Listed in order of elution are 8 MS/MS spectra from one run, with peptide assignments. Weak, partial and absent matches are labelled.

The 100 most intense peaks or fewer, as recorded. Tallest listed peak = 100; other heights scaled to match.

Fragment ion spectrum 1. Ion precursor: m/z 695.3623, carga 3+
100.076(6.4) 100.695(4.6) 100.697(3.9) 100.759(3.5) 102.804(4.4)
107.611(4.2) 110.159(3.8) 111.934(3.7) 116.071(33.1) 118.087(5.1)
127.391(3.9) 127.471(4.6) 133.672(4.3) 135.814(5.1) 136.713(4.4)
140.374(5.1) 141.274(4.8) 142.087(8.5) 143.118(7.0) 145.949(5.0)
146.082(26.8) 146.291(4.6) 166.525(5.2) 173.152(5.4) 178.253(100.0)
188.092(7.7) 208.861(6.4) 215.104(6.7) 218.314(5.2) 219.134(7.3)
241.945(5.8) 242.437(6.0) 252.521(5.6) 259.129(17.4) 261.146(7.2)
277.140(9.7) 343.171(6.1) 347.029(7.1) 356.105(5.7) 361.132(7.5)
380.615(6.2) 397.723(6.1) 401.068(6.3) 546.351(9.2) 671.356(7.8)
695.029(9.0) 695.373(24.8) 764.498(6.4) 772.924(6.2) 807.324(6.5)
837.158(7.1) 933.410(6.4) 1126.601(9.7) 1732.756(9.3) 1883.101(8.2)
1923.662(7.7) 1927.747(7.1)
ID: unassigned

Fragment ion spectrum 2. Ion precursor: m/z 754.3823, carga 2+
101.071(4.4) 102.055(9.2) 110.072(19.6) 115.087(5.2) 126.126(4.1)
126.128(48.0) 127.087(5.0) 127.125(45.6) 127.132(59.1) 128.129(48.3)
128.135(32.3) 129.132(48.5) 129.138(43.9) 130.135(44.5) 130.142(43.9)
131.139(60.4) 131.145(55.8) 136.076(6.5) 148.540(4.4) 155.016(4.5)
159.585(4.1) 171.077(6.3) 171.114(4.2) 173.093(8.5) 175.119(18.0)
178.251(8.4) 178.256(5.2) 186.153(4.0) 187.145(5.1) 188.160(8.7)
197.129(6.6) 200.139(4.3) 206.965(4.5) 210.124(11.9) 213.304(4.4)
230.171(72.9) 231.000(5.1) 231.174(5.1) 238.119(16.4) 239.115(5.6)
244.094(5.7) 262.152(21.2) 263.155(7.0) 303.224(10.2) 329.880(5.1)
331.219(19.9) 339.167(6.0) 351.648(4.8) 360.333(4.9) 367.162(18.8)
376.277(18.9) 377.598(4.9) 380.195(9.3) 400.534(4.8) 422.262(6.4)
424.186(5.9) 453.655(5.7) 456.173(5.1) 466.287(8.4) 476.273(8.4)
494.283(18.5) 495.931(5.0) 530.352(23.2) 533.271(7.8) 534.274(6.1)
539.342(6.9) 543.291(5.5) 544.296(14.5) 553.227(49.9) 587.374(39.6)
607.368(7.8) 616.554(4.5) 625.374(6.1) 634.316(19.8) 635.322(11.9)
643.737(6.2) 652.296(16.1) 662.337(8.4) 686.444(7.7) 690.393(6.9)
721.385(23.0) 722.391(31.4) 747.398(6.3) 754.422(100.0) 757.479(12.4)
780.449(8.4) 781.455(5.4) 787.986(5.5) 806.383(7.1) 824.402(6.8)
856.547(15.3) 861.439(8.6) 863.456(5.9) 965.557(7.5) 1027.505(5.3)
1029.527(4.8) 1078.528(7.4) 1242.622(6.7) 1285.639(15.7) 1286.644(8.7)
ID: no peptide assigned

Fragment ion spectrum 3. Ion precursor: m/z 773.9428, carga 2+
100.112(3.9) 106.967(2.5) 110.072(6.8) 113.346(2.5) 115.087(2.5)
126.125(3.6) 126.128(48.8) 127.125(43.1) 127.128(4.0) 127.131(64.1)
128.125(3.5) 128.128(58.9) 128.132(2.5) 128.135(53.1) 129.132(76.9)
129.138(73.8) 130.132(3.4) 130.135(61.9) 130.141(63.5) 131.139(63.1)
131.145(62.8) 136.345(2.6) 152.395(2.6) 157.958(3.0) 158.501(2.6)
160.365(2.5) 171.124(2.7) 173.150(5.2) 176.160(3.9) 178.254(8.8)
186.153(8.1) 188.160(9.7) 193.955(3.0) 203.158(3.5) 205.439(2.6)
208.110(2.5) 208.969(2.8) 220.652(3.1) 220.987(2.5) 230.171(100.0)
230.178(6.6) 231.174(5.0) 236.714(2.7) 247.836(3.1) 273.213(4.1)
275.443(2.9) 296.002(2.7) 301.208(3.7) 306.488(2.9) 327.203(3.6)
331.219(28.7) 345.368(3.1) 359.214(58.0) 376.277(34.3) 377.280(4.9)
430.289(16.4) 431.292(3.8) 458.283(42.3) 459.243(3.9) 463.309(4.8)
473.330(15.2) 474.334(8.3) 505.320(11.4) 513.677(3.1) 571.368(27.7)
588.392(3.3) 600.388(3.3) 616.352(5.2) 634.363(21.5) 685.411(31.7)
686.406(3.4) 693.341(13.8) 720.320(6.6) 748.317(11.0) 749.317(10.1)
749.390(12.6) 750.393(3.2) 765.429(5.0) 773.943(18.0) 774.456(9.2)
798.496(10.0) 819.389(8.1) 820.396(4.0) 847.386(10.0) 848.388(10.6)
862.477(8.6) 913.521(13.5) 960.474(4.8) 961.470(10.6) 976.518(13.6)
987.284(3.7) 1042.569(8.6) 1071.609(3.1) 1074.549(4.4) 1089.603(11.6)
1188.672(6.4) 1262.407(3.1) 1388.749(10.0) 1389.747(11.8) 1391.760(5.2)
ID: [+229.1629]-EVIDENLEK[+229.1629] (confidence 0.80) / something else (confidence 0.20)
Peak annotations:
126.125 tag reporter
126.128 tag reporter
127.125 tag reporter
127.128 tag reporter
127.131 tag reporter
128.125 tag reporter
128.128 tag reporter
128.132 tag reporter
128.135 tag reporter
129.132 tag reporter
129.138 tag reporter
130.132 tag reporter
130.135 tag reporter
130.141 tag reporter
131.139 tag reporter
131.145 tag reporter
230.171 tag ion
231.174 tag ion M+1
331.219 a(1)
359.214 b(1)
376.277 y(1)
377.280 y(1) M+1
430.289 a(2)
431.292 a(2) M+1
458.283 b(2)
505.320 y(2)
571.368 b(3)
600.388 y(3)-H2O
765.429 precursor-NH3^2
773.943 precursor^2
976.518 y(6)
1042.569 b(7)
1089.603 y(7)
1188.672 y(8)

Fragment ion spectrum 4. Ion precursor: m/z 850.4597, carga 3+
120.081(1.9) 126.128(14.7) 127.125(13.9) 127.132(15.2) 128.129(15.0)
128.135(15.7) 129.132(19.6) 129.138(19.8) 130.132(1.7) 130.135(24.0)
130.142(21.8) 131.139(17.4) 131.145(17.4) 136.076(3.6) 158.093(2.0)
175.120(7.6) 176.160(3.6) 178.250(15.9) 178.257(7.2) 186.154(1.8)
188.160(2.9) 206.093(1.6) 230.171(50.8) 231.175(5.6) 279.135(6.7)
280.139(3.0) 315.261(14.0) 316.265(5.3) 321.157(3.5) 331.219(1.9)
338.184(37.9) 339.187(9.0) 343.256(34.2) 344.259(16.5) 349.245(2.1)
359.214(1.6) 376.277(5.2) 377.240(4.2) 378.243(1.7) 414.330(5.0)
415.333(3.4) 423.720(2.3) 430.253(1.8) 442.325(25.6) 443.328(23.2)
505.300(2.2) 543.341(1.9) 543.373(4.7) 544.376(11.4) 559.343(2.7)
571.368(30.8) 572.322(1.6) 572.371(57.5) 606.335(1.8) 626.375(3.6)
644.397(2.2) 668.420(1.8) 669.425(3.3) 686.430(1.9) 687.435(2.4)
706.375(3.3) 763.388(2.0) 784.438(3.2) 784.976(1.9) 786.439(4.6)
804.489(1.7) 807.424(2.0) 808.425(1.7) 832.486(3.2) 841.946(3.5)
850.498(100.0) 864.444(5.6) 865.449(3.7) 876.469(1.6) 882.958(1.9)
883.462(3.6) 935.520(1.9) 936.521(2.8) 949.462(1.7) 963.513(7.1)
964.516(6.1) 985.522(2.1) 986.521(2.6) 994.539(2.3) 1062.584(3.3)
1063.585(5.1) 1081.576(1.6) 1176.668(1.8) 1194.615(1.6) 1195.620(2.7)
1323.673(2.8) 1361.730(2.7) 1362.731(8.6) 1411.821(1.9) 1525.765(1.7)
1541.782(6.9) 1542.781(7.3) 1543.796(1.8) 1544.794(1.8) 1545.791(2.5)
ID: none found

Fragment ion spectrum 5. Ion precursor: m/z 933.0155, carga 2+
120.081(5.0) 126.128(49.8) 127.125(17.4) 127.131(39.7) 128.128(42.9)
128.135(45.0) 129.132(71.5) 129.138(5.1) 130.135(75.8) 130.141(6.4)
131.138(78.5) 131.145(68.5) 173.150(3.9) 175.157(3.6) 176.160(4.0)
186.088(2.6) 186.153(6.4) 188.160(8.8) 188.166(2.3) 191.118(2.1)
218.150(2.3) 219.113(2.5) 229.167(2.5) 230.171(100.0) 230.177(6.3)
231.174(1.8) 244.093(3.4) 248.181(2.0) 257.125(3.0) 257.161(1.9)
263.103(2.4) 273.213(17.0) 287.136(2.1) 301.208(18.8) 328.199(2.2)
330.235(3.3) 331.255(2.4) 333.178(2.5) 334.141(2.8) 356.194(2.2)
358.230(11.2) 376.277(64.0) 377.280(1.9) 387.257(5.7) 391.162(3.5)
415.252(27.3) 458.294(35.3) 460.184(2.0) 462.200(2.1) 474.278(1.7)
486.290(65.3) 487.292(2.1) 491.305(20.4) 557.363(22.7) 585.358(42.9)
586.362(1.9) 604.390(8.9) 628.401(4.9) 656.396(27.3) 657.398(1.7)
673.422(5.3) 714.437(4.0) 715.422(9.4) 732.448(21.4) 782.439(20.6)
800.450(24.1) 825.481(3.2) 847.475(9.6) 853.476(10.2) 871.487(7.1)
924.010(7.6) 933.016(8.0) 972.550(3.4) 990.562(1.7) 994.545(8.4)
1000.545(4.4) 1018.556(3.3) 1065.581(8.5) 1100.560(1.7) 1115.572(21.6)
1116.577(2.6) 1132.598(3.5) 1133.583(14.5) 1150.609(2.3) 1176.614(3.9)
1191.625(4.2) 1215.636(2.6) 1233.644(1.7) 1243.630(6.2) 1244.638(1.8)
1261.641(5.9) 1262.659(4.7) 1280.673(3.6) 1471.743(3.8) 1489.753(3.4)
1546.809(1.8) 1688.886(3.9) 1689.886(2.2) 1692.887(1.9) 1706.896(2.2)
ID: no peptide assigned

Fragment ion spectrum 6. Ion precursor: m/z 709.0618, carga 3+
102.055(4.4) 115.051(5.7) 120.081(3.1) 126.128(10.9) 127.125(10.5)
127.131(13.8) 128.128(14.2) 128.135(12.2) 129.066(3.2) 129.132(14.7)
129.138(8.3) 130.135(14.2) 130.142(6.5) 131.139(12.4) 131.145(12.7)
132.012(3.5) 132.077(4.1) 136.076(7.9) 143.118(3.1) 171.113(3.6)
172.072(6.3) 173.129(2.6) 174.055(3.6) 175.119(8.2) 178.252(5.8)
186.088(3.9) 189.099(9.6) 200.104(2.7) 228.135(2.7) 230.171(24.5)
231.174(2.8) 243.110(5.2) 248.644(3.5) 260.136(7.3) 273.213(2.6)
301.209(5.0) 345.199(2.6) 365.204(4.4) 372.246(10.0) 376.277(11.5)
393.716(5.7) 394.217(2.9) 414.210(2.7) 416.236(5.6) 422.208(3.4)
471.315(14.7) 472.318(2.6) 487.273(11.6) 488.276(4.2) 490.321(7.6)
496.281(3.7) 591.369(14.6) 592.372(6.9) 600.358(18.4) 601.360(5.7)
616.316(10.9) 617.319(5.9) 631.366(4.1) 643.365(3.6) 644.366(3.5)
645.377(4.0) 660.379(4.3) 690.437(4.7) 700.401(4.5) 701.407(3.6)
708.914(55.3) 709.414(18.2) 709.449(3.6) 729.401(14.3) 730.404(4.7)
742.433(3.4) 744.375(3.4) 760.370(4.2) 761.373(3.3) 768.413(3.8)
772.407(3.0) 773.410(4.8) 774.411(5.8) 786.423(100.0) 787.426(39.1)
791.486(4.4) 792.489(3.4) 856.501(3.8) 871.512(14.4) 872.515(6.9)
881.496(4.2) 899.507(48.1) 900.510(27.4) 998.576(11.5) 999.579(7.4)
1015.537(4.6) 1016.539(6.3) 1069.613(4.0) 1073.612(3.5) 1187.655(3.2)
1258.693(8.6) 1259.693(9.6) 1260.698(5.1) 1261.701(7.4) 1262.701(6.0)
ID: not identified

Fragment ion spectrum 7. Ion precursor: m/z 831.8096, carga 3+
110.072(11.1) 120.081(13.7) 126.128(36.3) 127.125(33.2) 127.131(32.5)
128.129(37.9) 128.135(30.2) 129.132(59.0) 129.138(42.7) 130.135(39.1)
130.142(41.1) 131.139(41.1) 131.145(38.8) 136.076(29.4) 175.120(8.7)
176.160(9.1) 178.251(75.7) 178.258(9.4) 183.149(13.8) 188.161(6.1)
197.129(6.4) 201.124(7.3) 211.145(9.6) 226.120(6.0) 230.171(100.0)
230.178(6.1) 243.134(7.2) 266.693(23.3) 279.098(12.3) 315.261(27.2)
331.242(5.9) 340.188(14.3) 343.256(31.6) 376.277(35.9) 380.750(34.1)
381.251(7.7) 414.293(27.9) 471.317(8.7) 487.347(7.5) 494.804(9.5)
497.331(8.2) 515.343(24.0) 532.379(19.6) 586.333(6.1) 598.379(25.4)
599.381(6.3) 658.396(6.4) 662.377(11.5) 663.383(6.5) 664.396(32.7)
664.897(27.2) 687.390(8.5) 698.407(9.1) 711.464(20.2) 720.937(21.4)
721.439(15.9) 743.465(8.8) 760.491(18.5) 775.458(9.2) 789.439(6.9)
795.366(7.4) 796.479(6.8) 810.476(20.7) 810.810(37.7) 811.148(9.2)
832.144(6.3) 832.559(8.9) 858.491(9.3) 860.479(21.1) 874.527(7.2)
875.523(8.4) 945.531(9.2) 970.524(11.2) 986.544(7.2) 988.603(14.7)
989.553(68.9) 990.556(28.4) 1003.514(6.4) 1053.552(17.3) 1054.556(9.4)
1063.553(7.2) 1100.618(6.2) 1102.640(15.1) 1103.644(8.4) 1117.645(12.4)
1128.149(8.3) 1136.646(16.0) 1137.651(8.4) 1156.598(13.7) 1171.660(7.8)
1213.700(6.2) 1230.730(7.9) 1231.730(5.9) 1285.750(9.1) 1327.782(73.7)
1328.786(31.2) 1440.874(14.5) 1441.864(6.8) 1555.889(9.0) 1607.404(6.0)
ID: not identified

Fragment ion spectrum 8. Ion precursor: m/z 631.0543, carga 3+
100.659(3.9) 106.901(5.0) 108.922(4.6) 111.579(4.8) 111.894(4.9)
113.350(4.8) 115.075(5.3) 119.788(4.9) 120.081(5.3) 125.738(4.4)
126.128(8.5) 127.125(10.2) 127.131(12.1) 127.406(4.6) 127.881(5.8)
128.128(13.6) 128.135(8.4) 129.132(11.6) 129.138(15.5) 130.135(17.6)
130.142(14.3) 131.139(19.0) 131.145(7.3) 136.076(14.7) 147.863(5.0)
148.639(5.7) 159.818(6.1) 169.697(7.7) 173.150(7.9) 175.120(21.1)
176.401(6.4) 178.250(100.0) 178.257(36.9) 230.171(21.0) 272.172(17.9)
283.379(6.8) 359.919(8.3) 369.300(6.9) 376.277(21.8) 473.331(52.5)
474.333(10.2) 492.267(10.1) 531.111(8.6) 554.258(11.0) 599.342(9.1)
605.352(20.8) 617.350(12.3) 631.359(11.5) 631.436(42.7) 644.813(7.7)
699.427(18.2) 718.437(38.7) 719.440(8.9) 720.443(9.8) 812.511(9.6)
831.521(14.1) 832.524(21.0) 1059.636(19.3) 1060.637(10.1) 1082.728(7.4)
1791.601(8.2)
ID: [+229.1629]-FDLILLDVM[+15.9949]LPK[+229.1629] (confidence 0.95)
Calculated mass: 1890.1306 Da
Precursor error: +5.5 ppm
Backbone bonds with an ion: 7 of 11
Peak annotations:
120.081 immonium F
126.128 tag reporter
127.125 tag reporter
127.131 tag reporter
128.128 tag reporter
128.135 tag reporter
129.132 tag reporter
129.138 tag reporter
130.135 tag reporter
130.142 tag reporter
131.139 tag reporter
131.145 tag reporter
230.171 tag ion
376.277 y(1)
473.331 y(2)
474.333 y(2) M+1
492.267 b(2)
605.352 b(3)
718.437 b(4)
719.440 b(4) M+1
831.521 b(5)
832.524 y(5)
1059.636 b(7)
1060.637 b(7) M+1

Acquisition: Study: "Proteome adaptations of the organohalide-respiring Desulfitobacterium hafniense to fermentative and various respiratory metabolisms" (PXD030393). Taxonomy: Desulfitobacterium hafniense DCB-2. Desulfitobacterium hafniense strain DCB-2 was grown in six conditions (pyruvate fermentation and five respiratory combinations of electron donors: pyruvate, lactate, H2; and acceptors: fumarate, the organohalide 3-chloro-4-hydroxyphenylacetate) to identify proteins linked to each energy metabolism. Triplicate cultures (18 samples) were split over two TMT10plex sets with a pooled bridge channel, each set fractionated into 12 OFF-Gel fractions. The sample: strain: DCB-2; material: cells; extract: OFF-Gel peptide fraction; fraction: 01. The protease here was trypsin. Instrument used: Orbitrap Fusion Lumos. Fragmentation used: HCD.